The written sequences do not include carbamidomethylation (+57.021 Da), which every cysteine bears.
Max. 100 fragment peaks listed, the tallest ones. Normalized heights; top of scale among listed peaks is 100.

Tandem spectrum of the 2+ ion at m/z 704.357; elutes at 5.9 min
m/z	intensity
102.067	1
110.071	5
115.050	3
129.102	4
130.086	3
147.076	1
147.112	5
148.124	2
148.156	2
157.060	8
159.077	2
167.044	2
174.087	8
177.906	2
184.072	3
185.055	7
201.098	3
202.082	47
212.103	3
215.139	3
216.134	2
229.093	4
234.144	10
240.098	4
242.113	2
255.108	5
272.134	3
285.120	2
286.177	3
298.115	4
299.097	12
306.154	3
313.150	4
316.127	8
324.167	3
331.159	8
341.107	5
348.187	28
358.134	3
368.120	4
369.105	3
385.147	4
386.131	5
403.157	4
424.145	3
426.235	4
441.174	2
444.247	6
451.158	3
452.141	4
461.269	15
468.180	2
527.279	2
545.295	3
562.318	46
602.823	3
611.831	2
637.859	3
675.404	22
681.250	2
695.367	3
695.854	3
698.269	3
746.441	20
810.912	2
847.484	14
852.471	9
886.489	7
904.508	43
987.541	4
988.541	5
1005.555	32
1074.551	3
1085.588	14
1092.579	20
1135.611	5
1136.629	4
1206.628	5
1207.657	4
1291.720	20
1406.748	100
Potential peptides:
1) SNNSTGTAITLNSK (confidence 99%)
Calculated monoisotopic mass: 1406.7001 Da
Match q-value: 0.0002
Observed mass: 1406.699 Da
Fragment annotation:
mz,ion
129.10,y1-H2O
130.09,y1-NH3
147.11,y1
159.08,internal TG
174.09,a2
184.07,b2-H2O
185.06,b2-NH3
201.10,internal NN-CO
202.08,b2
215.14,internal IT
216.13,y2-H2O
229.09,internal NN
234.14,y2
286.18,internal TAI
298.12,b3-H2O
299.10,b3-NH3
316.13,b3
331.16,y3-NH3
348.19,y3
385.15,b4-H2O
386.13,b4-NH3
403.16,b4
444.25,y4-NH3
461.27,y4
545.30,y5-NH3
562.32,y5
675.40,y6
746.44,y7
847.48,y8
886.49,y9-H2O
904.51,y9
987.54,y10-H2O
988.54,y10-H2O iso1
1005.56,y10
1092.58,y11
1206.63,y12

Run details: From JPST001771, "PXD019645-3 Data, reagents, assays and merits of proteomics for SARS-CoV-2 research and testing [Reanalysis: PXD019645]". Recorded for this sample: material: cells. Protease used: trypsin. Acquired on Orbitrap Fusion Lumos.